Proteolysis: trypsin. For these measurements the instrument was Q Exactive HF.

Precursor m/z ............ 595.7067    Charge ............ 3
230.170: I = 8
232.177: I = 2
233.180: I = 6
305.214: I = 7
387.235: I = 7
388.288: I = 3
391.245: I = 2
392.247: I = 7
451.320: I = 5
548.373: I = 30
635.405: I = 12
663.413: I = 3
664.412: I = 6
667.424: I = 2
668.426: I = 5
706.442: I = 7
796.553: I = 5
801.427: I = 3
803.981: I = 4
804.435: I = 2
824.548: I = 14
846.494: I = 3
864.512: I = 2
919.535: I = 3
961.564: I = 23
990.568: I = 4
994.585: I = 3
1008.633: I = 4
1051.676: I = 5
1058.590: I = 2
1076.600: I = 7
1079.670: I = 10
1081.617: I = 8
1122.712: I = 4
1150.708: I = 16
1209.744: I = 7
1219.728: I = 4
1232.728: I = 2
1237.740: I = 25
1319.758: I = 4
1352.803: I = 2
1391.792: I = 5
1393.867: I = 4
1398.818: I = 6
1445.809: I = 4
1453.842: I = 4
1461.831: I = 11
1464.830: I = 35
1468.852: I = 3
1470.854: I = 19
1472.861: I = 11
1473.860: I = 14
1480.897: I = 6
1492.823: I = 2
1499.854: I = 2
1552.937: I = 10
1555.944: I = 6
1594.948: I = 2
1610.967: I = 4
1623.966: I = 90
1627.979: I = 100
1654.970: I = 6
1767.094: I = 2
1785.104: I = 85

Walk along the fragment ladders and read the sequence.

The 3+ precursor at m/z 595.7067 corresponds to a neutral mass of 1784.098 Da.

y ions, from the C-terminus, starting at water plus a proton (19.018):
y1 451.320: +432.302 = K(+304.21)
y2 548.373: +97.053 = P
y3 635.405: +87.032 = S
y4 706.442: +71.037 = A
y6 864.512: +158.070 = a gap (could be A + S, or G + T, in either order)
y7 961.564: +97.052 = P
y8 1393.867: +432.303 = K(+304.21)
From the last y ion to the intact peptide (MH+): 391.24 = S with the terminal +304.21

Series: b; read from: N-terminus; start: a proton (1.007):
b1 392.247: +391.240 = S with the terminal +304.21
b2 824.548: +432.301 = K(+304.21)
b4 1008.633: +184.085 = a gap (could be P + S, in either order)
b5 1079.670: +71.037 = A
b6 1150.708: +71.038 = A
b7 1237.740: +87.032 = S
How far from the last b ion to MH+ minus water? 529.35 = a gap (could be K(+304.21) + P, in either order)

Given the precursor mass, the b ion at 1008.633 and the y ion at 864.512 break bonds that are 87.03 apart: S

Spectrum assigned to [+304.2071]-SK[+304.2071]PSAASPK[+304.2071] (calc. 1784.098 Da).

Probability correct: 99%
Peak labels: 305.21 -> cleaved tag; 392.25 -> b1; 451.32 -> y1; 548.37 -> y2; 635.41 -> y3; 706.44 -> y4; 796.55 -> a2; 824.55 -> b2; 846.49 -> y6-H2O; 864.51 -> y6; 961.56 -> y7; 1008.63 -> b4; 1051.68 -> a5; 1079.67 -> b5; 1122.71 -> a6; 1150.71 -> b6; 1209.74 -> a7; 1219.73 -> b7-H2O; 1237.74 -> b7; 1393.87 -> y8; 1785.10 -> precursor